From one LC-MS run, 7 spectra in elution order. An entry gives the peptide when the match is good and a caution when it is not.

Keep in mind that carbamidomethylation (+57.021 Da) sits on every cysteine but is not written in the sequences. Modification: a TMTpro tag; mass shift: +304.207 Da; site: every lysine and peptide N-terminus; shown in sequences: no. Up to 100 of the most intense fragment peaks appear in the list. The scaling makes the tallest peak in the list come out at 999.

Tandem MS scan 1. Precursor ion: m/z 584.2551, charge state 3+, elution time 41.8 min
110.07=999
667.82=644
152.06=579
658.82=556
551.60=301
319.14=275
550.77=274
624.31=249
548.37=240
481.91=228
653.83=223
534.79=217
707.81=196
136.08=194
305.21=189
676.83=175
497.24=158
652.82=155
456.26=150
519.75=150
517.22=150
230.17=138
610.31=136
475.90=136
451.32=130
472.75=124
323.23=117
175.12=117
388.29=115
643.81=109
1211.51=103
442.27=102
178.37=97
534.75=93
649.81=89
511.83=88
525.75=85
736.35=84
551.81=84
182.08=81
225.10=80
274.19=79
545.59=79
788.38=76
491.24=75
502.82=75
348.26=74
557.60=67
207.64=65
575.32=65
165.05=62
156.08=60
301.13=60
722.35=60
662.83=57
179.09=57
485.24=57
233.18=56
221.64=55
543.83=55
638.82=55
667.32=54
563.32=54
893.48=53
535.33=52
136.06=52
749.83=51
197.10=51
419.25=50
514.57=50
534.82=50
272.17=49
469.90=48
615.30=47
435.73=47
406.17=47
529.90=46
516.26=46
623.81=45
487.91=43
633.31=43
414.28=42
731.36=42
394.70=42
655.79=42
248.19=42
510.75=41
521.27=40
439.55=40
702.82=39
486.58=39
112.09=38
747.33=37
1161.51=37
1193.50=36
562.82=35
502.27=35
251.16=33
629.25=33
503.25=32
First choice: HSGSDRSS[Phospho]FSHY
Posterior probability: 90%
Alternative assignments: HSGSDRS[Phospho]SFSHY [5%]
The peaks do not settle the modification site.
Bond coverage: 7 of 11
From protein: SERPINE1 mRNA-binding protein 1 (Serbp1, Q9CY58)
Assigned peaks (top candidate): 182.08 is y1 | 319.14 is y2 | 406.17 is y3 | 442.27 is b1 | 221.64 is b1²⁺ | 788.38 is b5 | 394.70 is b5²⁺ | 472.75 is b6²⁺ | 516.26 is b7²⁺ | 301.13 is y2-H2O | 1211.51 is y11-H3PO4 | 550.77 is b8-H3PO4²⁺ | 624.31 is b9-H3PO4²⁺ | 667.82 is b10-H3PO4²⁺ | 707.81 is b10-H2O²⁺ | 736.35 is b11-H3PO4²⁺ | 414.28 is a1 | 551.60 is prec-H3PO4³⁺ | 110.07 is H immonium | 112.09 is R-NH3 immonium | 136.08 is Y immonium | 305.21 is whole tag

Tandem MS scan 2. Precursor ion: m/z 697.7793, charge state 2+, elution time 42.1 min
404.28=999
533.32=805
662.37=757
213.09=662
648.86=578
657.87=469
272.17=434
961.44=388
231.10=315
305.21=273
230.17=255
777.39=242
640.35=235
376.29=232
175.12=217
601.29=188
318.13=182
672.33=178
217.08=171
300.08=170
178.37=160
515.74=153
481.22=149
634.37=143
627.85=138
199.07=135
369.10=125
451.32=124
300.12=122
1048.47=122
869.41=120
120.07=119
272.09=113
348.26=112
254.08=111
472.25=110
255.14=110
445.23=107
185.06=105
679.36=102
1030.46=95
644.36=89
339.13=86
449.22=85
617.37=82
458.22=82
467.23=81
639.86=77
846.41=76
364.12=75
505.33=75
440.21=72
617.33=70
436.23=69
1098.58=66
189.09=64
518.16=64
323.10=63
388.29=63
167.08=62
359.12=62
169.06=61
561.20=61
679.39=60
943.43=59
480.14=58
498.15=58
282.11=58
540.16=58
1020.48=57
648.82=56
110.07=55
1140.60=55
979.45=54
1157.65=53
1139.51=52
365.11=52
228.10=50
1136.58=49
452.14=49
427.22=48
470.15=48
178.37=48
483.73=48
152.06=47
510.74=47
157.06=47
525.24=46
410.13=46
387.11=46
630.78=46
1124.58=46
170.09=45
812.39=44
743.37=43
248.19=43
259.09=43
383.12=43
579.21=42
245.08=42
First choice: VEEDS[Phospho]DSET
Posterior probability: 70%
Alternative assignments: VEEDSDS[Phospho]ET [25%]
The peaks do not settle the modification site.
From protein: Cell death regulator Aven (Aven, Q9D9K3)
Assigned peaks (top candidate): 120.07 is y1 | 404.28 is b1 | 533.32 is b2 | 662.37 is b3 | 777.39 is b4 | 231.10 is y2-H2O | 318.13 is y3-H2O | 644.36 is b3-H2O | 846.41 is b5-H3PO4 | 961.44 is b6-H3PO4 | 1048.47 is b7-H3PO4 | 376.29 is a1 | 505.33 is a2 | 634.37 is a3 | 305.21 is whole tag

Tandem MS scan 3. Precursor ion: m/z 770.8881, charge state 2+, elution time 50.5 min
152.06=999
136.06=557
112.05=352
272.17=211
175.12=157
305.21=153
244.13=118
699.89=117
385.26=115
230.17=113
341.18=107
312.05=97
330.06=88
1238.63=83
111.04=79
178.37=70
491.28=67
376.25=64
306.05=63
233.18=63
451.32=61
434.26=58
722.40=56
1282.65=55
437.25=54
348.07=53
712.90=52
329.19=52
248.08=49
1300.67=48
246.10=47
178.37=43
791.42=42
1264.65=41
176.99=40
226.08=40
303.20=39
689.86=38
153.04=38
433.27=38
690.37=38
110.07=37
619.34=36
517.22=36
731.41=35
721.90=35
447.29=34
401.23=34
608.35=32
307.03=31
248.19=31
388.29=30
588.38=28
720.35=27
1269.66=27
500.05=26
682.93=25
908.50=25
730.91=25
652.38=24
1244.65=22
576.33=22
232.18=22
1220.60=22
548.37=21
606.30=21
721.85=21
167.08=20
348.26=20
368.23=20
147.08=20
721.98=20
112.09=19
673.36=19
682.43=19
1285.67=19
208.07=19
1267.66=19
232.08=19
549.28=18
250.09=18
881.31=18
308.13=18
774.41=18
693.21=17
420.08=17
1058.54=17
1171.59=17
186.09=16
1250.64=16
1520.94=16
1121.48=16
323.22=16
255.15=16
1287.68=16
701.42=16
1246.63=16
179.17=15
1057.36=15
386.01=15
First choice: ADQATPTS[Phospho]PIR
Posterior probability: 65%
Alternative assignments: ADQATPT[Phospho]SPIR [10%]; another sequence or form [25%]
The peaks do not settle the modification site.
Assigned peaks (top candidate): 175.12 is y1 | 385.26 is y3 | 376.25 is b1 | 491.28 is b2 | 619.34 is b3 | 690.37 is b4 | 791.42 is b5 | 368.23 is y3-NH3 | 652.38 is y6-H3PO4 | 1058.54 is b8-H3PO4 | 348.26 is a1 | 721.90 is prec-H3PO4²⁺ | 112.09 is R-NH3 immonium | 305.21 is whole tag | 722.40 is prec-H3PO4²⁺ M+1

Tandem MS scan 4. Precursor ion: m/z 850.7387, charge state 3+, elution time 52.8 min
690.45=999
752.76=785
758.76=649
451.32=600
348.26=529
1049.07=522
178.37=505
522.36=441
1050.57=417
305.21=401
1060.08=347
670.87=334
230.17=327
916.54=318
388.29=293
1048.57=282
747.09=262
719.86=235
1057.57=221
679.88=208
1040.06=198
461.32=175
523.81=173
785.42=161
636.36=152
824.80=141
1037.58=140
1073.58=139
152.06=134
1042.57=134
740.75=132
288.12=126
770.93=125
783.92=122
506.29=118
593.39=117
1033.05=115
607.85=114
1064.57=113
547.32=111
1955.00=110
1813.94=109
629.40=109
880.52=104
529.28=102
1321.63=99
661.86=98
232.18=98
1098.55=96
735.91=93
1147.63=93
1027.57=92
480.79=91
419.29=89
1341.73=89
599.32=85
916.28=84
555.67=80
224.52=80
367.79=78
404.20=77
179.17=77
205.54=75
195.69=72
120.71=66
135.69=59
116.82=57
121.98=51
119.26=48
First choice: RVS[Phospho]SSRSVS[Phospho]GS[Phospho]PEPAAK
Posterior probability: 40%
Alternative assignments: RVSS[Phospho]SRSVS[Phospho]GS[Phospho]PEPAAK [25%]; RVSSS[Phospho]RSVS[Phospho]GS[Phospho]PEPAAK [25%]
The peaks do not settle the modification site.
From protein: Serine/arginine repetitive matrix protein 1 (Srrm1, Q52KI8)
Assigned peaks (top candidate): 451.32 is y1 | 522.36 is y2 | 593.39 is y3 | 690.45 is y4 | 916.54 is y6 | 461.32 is b1 | 529.28 is b6²⁺ | 629.40 is b3-H3PO4 | 523.81 is b7-H3PO4²⁺ | 305.21 is whole tag

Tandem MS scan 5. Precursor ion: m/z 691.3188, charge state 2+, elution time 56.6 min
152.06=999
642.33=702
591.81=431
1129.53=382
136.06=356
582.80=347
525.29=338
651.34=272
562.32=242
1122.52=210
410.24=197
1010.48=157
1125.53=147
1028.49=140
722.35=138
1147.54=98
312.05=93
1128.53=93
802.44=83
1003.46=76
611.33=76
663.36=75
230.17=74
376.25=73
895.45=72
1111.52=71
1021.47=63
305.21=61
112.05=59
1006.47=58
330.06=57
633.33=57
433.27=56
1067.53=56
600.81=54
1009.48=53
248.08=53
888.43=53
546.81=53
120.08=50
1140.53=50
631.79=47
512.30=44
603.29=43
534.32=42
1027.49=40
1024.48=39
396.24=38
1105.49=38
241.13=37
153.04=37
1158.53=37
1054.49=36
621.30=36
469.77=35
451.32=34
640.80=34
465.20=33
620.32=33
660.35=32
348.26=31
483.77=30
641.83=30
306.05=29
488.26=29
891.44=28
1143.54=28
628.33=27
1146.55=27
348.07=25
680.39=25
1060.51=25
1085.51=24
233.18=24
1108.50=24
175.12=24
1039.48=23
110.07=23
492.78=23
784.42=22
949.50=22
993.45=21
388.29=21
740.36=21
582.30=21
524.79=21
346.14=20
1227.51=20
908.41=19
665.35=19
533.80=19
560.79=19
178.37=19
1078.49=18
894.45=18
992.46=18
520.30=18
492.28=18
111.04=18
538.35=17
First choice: AGETRFT[Phospho]DT
Posterior probability: 99%
Bond coverage: 8 of 8
From protein: Elongation factor 2 (Eef2, P58252)
Assigned peaks: 376.25 is b1 | 433.27 is b2 | 562.32 is b3 | 663.36 is b4 | 410.24 is b5²⁺ | 483.77 is b6²⁺ | 1147.54 is b7 | 631.79 is b8²⁺ | 465.20 is y4-H3PO4 | 621.30 is y5-H3PO4 | 722.35 is y6-H3PO4 | 908.41 is y8-H3PO4 | 802.44 is b5-NH3 | 949.50 is b6-NH3 | 1129.53 is b7-H2O | 525.29 is b7-H3PO4²⁺ | 582.80 is b8-H3PO4²⁺ | 348.26 is a1 | 534.32 is a3 | 642.33 is prec-H3PO4²⁺ | 120.08 is F immonium | 305.21 is whole tag

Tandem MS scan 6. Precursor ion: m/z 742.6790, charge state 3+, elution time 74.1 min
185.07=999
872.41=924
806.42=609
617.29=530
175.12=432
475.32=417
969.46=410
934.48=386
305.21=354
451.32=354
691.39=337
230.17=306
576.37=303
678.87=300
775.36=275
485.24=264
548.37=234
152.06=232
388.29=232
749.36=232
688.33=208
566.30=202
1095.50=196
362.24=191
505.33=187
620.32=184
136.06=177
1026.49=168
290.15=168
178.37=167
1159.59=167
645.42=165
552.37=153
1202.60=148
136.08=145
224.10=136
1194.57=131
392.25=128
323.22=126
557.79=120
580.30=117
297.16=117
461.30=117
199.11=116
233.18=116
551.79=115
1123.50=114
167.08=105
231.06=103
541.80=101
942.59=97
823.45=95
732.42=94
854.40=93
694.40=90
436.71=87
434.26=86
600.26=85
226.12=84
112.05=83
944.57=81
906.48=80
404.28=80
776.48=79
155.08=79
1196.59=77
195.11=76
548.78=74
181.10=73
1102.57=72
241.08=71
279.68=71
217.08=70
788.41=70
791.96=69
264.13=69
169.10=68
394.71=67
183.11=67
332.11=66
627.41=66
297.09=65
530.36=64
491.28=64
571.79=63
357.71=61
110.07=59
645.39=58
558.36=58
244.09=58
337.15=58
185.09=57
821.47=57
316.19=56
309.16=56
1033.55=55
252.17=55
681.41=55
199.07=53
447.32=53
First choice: GLTDDQVS[Phospho]GPPSAPTEDR
Posterior probability: 99%
Bond coverage: 15 of 17
From protein: TFG protein (Tfg, Q9Z1A1)
Assigned peaks: 175.12 is y1 | 290.15 is y2 | 617.29 is y5 | 688.33 is y6 | 775.36 is y7 | 872.41 is y8 | 436.71 is y8²⁺ | 969.46 is y9 | 485.24 is y9²⁺ | 1026.49 is y10 | 362.24 is b1 | 475.32 is b2 | 576.37 is b3 | 691.39 is b4 | 806.42 is b5 | 934.48 is b6 | 1033.55 is b7 | 600.26 is y5-NH3 | 854.40 is y8-H2O | 1095.50 is y11-H3PO4 | 1194.57 is y12-H3PO4 | 558.36 is b3-H2O | 788.41 is b5-H2O | 1102.57 is b8-H3PO4 | 1159.59 is b9-H3PO4 | 447.32 is a2 | 548.37 is a3 | 906.48 is a6 | 155.08 is int GP | 167.08 is int PS-H2O | 169.10 is int AP | 181.10 is int PT-H2O | 185.09 is int PS | 195.11 is int PP | 199.07 is int TD-H2O | 199.11 is int PT | 217.08 is int TD | 231.06 is int DD | 244.09 is int DQ | 332.11 is int TDD | 305.21 is whole tag

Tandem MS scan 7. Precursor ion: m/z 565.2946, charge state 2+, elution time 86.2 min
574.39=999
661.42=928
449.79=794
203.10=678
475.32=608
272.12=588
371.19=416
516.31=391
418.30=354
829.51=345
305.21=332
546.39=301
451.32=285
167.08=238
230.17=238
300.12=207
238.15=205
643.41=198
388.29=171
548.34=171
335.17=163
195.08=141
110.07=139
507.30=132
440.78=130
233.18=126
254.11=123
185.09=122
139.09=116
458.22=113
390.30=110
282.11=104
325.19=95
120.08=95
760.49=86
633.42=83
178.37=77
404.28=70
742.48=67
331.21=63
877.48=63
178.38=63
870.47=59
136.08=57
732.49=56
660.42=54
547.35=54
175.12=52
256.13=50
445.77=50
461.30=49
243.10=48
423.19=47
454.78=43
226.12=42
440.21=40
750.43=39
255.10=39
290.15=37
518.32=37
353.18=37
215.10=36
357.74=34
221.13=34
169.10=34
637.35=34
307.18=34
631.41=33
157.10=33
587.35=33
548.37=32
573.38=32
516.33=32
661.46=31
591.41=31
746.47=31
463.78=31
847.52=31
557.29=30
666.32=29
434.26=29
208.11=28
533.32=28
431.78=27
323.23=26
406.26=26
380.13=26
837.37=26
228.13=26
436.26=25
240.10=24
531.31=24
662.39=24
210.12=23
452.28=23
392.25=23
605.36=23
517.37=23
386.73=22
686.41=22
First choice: LGVSVS[Phospho]PS
Posterior probability: 99%
Bond coverage: 6 of 7
From protein: Zinc finger CCCH domain-containing protein 18 (Zc3h18, Q0P678)
Assigned peaks: 203.10 is y2 | 418.30 is b1 | 475.32 is b2 | 574.39 is b3 | 661.42 is b4 | 760.49 is b5 | 185.09 is y2-H2O | 272.12 is y3-H3PO4 | 371.19 is y4-H3PO4 | 458.22 is y5-H3PO4 | 557.29 is y6-H3PO4 | 643.41 is b4-H2O | 742.48 is b5-H2O | 829.51 is b6-H3PO4 | 390.30 is a1 | 546.39 is a3 | 633.42 is a4 | 732.49 is a5 | 516.31 is prec-H3PO4²⁺ | 157.10 is int GV | 305.21 is whole tag

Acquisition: Material from Mus musculus was analysed. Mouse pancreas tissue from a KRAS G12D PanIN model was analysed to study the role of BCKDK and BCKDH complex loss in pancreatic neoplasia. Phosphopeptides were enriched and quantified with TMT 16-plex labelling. Conditions of this sample: material: pancreas tissue; extract: phosphopeptide enrichment (Fe-NTA). Protein digestion was performed with trypsin. Which instrument and fragmentation? Orbitrap Fusion Lumos and HCD.